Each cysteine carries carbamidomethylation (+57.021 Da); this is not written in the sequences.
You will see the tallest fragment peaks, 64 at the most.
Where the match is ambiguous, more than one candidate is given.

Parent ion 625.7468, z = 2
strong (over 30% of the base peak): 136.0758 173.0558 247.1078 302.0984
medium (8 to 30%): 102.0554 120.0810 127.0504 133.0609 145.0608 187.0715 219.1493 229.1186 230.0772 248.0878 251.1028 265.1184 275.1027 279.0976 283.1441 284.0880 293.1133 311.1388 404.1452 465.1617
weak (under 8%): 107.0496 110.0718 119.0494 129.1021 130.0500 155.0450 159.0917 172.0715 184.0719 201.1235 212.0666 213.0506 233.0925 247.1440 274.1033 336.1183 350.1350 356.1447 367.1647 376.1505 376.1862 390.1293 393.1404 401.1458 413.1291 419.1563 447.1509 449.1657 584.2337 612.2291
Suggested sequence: DGEYFVEYDGG
Match probability: 99%
Next best: -
Modifications: none
Formula: C56H71N11O22
Error: +1.2 ppm
Explained intensity: 81%
Bonds covered: 6 of 10
Peptide ends: one end was not made by the enzyme
Order not shown by the fragments: D1-G2, V6-Y8
Assigned peaks: immonium Y = 136.0758, b3 = 302.0984, b2 = 173.0558, y2 = 133.0609, immonium F = 120.0810, immonium E = 102.0554, int. EY-H2O = 275.1027, int. EY-CO = 265.1184, int. YD = 279.0976, y3-H2O = 230.0772, a2 = 145.0608, int. YF-CO = 283.1441, int. FV-CO = 219.1493, y3 = 248.0878, int. YF = 311.1388, int. VE = 229.1186, int. GE = 187.0715, b4 = 465.1617, int. YD-CO = 251.1028, int. EY = 293.1133, b3-H2O = 284.0880, int. FV = 247.1440, int. GEY = 350.1350, int. VE-CO = 201.1235, y4-H2O = 393.1404, b4-H2O = 447.1509, b2-H2O = 155.0450, int. FVE = 376.1862, int. YDG = 336.1183, a5 = 584.2337, a3 = 274.1033, b5 = 612.2291

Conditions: This sample is of Rattus norvegicus origin. The sample: method: nanoLC-MS/MS, data-dependent acquisition, label-free. The peptides result from digestion with trypsin.